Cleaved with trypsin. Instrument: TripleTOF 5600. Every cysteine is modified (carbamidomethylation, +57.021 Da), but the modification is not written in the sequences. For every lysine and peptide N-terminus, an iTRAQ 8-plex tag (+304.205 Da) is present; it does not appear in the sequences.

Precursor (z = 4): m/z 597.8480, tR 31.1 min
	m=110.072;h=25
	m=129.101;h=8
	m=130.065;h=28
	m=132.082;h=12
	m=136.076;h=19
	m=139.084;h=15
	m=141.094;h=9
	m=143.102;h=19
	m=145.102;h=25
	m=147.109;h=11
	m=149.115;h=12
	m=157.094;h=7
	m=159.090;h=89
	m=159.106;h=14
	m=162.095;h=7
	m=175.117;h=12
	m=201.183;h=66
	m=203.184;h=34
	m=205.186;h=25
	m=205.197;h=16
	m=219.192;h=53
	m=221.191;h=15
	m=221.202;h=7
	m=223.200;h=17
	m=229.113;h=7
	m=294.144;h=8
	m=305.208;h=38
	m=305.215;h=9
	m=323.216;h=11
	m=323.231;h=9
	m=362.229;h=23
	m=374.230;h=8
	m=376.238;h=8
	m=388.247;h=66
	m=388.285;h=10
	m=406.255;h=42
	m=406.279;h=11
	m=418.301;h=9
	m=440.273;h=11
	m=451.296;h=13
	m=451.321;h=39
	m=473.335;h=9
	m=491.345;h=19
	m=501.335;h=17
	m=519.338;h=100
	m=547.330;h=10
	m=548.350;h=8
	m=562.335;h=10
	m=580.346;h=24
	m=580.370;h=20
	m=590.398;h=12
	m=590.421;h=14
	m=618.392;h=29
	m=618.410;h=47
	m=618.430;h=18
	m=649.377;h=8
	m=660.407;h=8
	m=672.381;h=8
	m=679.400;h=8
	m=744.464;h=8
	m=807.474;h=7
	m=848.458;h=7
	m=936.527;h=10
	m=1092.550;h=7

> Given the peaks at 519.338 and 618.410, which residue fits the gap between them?
The observed gap, 99.072, agrees with the residue mass of valine (V), 99.068.

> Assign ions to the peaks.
{"y1": 451.321, "y2": 580.370, "y4": 807.474, "y5": 936.527, "b1": 406.255, "b2": 519.338, "b3": 618.410, "b2-H2O": 501.335, "a2": 491.345, "a3": 590.421, "internal SEK": 649.377, "immonium W": 159.090}

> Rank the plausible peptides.
TLVWSEKEQVEK
Assignment confidence: 99%
Lower-ranked matches: none